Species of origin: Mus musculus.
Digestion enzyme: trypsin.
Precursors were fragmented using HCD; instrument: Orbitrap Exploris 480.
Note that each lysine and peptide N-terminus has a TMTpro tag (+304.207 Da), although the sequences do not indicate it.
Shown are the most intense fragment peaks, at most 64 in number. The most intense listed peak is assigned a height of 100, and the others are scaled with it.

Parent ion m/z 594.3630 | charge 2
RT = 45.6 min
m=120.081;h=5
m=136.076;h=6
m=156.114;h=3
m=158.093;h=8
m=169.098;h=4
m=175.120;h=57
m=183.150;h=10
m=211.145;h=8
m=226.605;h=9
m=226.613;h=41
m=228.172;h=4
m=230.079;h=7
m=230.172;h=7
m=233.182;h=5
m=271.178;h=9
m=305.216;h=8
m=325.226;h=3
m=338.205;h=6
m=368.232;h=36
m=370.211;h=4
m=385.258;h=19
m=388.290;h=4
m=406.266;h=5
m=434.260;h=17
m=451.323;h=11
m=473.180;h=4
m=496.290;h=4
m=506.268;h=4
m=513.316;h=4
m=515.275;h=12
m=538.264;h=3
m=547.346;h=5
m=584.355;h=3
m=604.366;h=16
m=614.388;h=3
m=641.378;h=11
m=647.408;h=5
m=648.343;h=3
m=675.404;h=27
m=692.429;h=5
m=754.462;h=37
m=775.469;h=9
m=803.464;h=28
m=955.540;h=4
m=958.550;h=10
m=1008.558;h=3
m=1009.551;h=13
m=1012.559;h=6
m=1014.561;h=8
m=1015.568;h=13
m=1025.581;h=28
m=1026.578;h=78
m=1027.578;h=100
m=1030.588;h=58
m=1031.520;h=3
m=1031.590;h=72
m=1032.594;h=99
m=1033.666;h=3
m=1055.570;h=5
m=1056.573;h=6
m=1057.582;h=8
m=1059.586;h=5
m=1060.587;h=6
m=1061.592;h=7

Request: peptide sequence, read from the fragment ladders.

A precursor at m/z 594.3630 with charge 2+ means a neutral mass of 1186.711 Da.

Start at 19.018 (water plus a proton) and follow the y series from the C-terminus:
y1 175.120: +156.102 = R
y3 385.258: +210.138 = tentatively L/I + P, order unknown
y4 513.316: +128.058 = Q
y5 584.355: +71.039 = A
y6 641.378: +57.023 = G
y7 754.462: +113.084 = L/I
Interval from the last y ion to the full peptide (MH+): 433.26 = E with the terminal +304.21

b ladder (N-terminus first), start = proton (1.007):
b1 434.260: +433.253 = E with the terminal +304.21
b2 547.346: +113.086 = L/I
b3 604.366: +57.020 = G
b4 675.404: +71.038 = A
b5 803.464: +128.060 = Q
Delta mass, final b ion to full peptide (MH+ minus water): 366.24 = a gap of unknown composition

That gives ELGAQ[210.138]R; these steps do not settle the rest. Leu and Ile weigh the same, so both are written L.

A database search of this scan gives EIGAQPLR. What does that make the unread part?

- PL: calculated 210.137, observed 210.138
Whole peptide: calculated 1186.699 Da, measured 1186.711.

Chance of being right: 99%
Fragment matches:
* 175.120 = y1
* 385.258 = y3
* 513.316 = y4
* 584.355 = y5
* 641.378 = y6
* 754.462 = y7
* 434.260 = b1
* 547.346 = b2
* 604.366 = b3
* 675.404 = b4
* 803.464 = b5
* 158.093 = y1-NH3
* 271.178 = y2-NH3
* 368.232 = y3-NH3
* 496.290 = y4-NH3
* 406.266 = a1
* 647.408 = a4
* 775.469 = a5
* 370.211 = IGAQ internal
* 305.216 = intact tag